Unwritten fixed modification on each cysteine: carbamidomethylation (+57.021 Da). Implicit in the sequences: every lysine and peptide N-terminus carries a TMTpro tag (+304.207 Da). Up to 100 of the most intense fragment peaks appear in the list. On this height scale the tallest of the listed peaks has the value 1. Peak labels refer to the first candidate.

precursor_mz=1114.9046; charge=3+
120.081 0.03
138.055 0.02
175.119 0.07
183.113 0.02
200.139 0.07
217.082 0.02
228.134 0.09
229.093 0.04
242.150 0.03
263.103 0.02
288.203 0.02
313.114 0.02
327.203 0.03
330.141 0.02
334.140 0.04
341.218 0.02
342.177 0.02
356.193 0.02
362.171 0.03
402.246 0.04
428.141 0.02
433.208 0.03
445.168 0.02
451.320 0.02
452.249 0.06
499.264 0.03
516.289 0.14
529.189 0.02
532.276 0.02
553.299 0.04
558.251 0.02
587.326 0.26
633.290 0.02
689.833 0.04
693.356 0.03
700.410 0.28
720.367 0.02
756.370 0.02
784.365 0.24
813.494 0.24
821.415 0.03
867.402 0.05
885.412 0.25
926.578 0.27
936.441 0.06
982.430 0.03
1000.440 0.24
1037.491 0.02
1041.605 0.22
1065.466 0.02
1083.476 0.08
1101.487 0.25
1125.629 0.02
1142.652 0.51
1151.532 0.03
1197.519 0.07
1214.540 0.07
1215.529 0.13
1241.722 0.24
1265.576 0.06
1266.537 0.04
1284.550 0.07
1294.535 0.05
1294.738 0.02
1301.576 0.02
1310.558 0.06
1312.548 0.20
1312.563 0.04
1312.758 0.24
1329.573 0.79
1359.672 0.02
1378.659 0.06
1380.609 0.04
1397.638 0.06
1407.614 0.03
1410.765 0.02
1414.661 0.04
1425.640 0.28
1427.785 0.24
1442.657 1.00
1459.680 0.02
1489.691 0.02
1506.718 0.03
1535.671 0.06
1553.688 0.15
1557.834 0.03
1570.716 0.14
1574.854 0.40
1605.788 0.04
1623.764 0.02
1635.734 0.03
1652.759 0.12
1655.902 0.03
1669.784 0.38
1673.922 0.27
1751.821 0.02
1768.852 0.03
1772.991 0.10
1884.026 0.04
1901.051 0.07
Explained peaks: 1442.657 b10, 1329.573 b9, 1142.652 y10, 1574.854 y14, 1669.784 b12, 700.410 y6, 1425.640 b10-NH3, 1673.922 y15, 926.578 y8, 587.326 y5, 885.412 b5, 1101.487 b7, 784.365 b4, 1312.758 y12, 1427.785 y13, 813.494 y7, 1000.440 b6, 1241.722 y11, 1041.605 y9, 1312.548 b9-NH3, 1553.688 b11-NH3, 1570.716 b11, 516.289 y4, 1215.529 b8, 1652.759 b12-NH3, 1772.991 y16, 228.134 internal NI, 1083.476 b7-H2O, 175.119 y1, 1197.519 b8-H2O, 200.139 internal NI-CO, 1901.051 y17, 1265.576 b9-CH4SO, 452.249 b1, 936.441 b6-CH4SO, 1378.659 b10-CH4SO, 867.402 b5-H2O, 1605.788 b12-CH4SO, 553.299 b2, 334.140 internal FDA, 229.093 internal NN, 1414.661 a10, 1884.026 y17-NH3, 402.246 y3, 982.430 b6-H2O, 821.415 b5-CH4SO, 1151.532 b8-CH4SO, 242.150 internal IQ, 433.208 internal VFDA, 1557.834 y14-NH3, 362.171 internal VFD, 327.203 internal QVV, 1768.852 b13, 499.264 y4-NH3, 1506.718 b11-CH4SO, 1655.902 y15-H2O, 120.081 imm(F), 288.203 y2, 1751.821 b13-NH3, 1301.576 a9, 720.367 b4-CH4SO, 342.177 internal NNI, 1125.629 y10-NH3, 1037.491 b7-CH4SO, 330.141 internal TNN, 1410.765 y13-NH3, 756.370 a4, 217.082 internal TD, 1294.738 y12-H2O, 445.168 internal DTNN, 341.218 internal IQV, 263.103 internal FD, 356.193 internal NIQ
Sequence: M(ox)TCATDTNNIQVVFDAVTDIIIANNLR
Probability correct: 0.99
Elemental formula: C136[13C]7H237N37[15N]2O48S2
Monoisotopic mass: 3341.6920 Da
Intensity explained: 91%
Bonds covered: 25 of 26
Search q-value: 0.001
Source protein: Guanine nucleotide-binding protein G(o) subunit alpha (Gnao1, P59215)
Residues: 323-349
Taxon: Rattus norvegicus
Order not fixed by the main ion series: C3-A4

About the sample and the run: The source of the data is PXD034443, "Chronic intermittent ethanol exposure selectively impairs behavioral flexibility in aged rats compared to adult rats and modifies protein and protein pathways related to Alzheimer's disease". Sample source (organism): Rattus norvegicus. Conditions of this sample: material: hippocampus; time: young adult (8 weeks old at start); tmt mix: ethanol gavage and water gavage rats; fraction: 13. Proteins were subjected to digestion with trypsin. Acquisition instrument: Q Exactive HF.